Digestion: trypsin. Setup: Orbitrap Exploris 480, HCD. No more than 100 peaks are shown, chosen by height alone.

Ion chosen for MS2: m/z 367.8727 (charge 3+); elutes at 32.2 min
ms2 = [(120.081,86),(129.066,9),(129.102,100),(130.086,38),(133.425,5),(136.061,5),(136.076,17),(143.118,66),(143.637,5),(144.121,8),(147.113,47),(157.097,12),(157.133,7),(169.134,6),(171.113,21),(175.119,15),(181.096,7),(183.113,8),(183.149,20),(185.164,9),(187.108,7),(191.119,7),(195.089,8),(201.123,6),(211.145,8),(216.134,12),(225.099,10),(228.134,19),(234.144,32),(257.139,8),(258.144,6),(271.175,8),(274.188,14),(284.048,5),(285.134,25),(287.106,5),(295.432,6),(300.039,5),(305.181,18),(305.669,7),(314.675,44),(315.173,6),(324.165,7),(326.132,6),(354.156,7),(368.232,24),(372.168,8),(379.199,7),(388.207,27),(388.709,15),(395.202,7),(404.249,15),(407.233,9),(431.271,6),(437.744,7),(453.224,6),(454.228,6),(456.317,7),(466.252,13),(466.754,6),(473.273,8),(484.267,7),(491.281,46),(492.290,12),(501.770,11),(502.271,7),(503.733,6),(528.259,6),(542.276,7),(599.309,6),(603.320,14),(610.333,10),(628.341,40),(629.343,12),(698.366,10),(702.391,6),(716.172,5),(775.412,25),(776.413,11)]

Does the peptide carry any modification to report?
No modification to report.

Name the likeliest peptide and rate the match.
VAGVFHSVASK, probability 99%

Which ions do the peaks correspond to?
{"120.081": "imm F", "129.066": "int AG", "129.102": "y1-H2O", "130.086": "y1-NH3", "143.118": "a2", "144.121": "a2 isotope", "147.113": "y1", "157.097": "int GV", "171.113": "b2", "187.108": "int SV", "216.134": "y2-H2O", "225.099": "int HS", "228.134": "b3", "234.144": "y2", "257.139": "int FH-CO", "258.144": "int SVA", "285.134": "int FH", "305.181": "y3", "305.669": "y6-H2O++", "314.675": "y6++", "324.165": "int HSV", "354.156": "int FHS-H2O", "372.168": "int FHS", "379.199": "y7-H2O++", "388.207": "y7++", "388.709": "y7++ isotope", "395.202": "int HSVA", "404.249": "y4", "437.744": "y8++", "466.252": "y9++", "466.754": "y9++ isotope", "473.273": "y5-H2O", "491.281": "y5", "501.770": "y10++", "502.271": "y10++ isotope", "610.333": "y6-H2O", "628.341": "y6", "629.343": "y6 isotope", "698.366": "b7", "775.412": "y7", "776.413": "y7 isotope"}

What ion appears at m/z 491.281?
Ion: y5. m/z: 491.281. Corresponds to the last 5 residues (SVASK), charge 1+.